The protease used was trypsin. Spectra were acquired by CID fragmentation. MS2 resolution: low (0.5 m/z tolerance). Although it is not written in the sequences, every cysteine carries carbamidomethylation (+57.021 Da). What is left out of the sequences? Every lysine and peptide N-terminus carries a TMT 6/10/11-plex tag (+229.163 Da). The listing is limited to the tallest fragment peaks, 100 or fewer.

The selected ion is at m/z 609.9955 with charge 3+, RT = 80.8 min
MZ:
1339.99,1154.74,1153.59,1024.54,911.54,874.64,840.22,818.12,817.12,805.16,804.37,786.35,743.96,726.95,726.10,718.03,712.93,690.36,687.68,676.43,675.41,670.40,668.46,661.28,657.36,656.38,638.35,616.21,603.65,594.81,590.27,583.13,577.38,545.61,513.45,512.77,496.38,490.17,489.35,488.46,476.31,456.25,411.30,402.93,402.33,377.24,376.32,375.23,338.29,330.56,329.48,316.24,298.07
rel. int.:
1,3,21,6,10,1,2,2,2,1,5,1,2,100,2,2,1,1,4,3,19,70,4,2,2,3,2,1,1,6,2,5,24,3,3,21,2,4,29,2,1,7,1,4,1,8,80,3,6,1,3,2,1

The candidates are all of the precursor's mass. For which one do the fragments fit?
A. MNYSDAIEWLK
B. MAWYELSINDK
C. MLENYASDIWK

Answer: A, MNYSDAIEWLK. Count the b and y ions that match: 12 for A, 4 for B and 5 for C.

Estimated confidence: confident
Peak labels: y3++ = 338.29 | y1 = 376.32 | y1 isotope = 377.24 | y4++ = 402.93 | b6++ = 456.25 | y2 = 489.35 | y2 isotope = 490.17 | b7++ = 512.77 | b8++ = 577.38 | b3 = 638.35 | b9-H2O++ = 661.28 | y9-H2O++ = 668.46 | b9++ = 670.40 | y3 = 675.41 | y3 isotope = 676.43 | b10++ = 726.95 | b6 = 911.54 | b7 = 1024.54 | b8 = 1153.59 | b8 isotope = 1154.74